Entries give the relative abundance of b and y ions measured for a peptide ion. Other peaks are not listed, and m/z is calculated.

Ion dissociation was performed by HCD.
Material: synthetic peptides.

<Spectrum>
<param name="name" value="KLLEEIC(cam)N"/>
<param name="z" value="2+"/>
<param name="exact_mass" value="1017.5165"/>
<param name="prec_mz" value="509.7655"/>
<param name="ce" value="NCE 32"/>
<masses>133.06 293.09 726.44 613.36 886.47 355.27 484.31 242.19 406.18</masses>
<heights>100 78 74 62 22 18 14 8 7</heights>
<label>"y1" "y2" "b6" "b5" "b7" "b3" "b4" "b2" "y3"</label>
</Spectrum>

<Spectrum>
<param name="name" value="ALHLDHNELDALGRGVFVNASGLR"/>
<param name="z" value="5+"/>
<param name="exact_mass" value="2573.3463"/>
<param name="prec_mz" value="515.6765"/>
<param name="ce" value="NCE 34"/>
<masses>345.22 432.26 856.45 503.29 465.73 175.12 929.98 617.34 571.30 322.19 806.91 579.78 401.20 615.30 288.20 538.28 522.27 550.30 687.36 620.32 185.13 979.52 216.63 435.27 673.39 1158.55 344.18 519.27 801.40 1043.53 1229.59 1036.54</masses>
<heights>100 97 52 51 43 41 41 31 28 24 24 23 18 17 13 13 12 9 9 8 6 6 5 5 4 4 3 3 3 3 3 2</heights>
<label>"y3" "y4" "b16 2+" "y5" "b8 2+" "y1" "b17 2+" "y6" "b16 3+" "b3" "b15 2+" "b10 2+" "b7 2+" "b11 2+" "y2" "b15 3+" "b9 2+" "b5" "b6" "b17 3+" "b2" "b18 2+" "y4 2+" "b4" "y13 2+" "b10" "b6 2+" "b14 3+" "b7" "b9" "b11" "b19 2+"</label>
</Spectrum>

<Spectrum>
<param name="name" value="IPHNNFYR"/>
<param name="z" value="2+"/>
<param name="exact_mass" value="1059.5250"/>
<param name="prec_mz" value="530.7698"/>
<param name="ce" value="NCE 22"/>
<masses>425.70 474.23 850.40 713.34 211.14 348.20</masses>
<heights>100 41 6 3 2 1</heights>
<label>"y6 2+" "y7 2+" "y6" "y5" "b2" "b3"</label>
</Spectrum>

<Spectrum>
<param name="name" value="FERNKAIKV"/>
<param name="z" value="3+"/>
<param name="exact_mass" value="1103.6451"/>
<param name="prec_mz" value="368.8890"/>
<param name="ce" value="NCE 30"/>
<masses>246.18 373.70 479.30 118.09 746.39 859.48 430.24 494.29 414.77 675.36 359.27 547.26 430.30 338.18 433.22 277.12 279.70 215.65 274.13 558.40 217.11</masses>
<heights>100 86 74 54 48 39 38 37 29 29 26 24 23 20 19 12 4 3 3 3 1</heights>
<label>"y2" "b6 2+" "y8 2+" "y1" "b6" "b7" "b7 2+" "b8 2+" "y7 2+" "b5" "y3" "b4" "y4" "b5 2+" "b3" "b2" "y5 2+" "y4 2+" "b4 2+" "y5" "b3 2+"</label>
</Spectrum>

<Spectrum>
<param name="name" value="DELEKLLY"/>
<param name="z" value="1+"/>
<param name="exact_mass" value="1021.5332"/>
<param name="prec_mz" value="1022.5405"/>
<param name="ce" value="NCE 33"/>
<masses>728.38 245.08 358.16 487.20 841.47 536.34 615.30 665.39 295.17 778.47</masses>
<heights>100 59 52 47 31 17 16 4 3 1</heights>
<label>"b6" "b2" "b3" "b4" "b7" "y4" "b5" "y5" "y2" "y6"</label>
</Spectrum>